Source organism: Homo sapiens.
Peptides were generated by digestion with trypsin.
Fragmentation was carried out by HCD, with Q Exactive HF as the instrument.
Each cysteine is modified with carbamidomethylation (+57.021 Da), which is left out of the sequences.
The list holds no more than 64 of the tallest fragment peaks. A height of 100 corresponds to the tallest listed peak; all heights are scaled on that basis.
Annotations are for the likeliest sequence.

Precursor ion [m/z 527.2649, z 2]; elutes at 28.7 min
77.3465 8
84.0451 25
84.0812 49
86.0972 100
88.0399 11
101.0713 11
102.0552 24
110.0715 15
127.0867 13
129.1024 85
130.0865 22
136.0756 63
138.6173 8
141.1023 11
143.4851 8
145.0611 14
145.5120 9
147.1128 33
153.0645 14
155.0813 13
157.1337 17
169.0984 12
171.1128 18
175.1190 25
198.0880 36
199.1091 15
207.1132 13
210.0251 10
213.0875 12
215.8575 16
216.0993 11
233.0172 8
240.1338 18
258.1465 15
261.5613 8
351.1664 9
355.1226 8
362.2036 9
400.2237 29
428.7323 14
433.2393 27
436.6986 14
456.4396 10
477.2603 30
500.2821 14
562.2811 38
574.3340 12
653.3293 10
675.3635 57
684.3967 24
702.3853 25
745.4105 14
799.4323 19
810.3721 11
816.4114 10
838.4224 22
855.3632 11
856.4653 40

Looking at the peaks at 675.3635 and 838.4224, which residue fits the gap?
For a gap of 163.0589, the match is tyrosine (Y), with residue mass 163.0633.

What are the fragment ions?
147.1128,y1 +K
362.2036,y4 +GGT
433.2393,y5 +A
562.2811,y6 +E
675.3635,y7 +L
838.4224,y8 +Y
145.0611,b2 +GS
216.0993,b3 +A
129.1024,y1-18
130.0865,y1-17
198.0880,b3-18
84.0451,imm(E-18)
84.0812,imm(K-17)
86.0972,imm(L/I)
102.0552,imm(E)
136.0756,imm(Y)

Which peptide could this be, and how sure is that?
GSAYLEAGGTK
Estimated confidence: 99%
Alternatives: none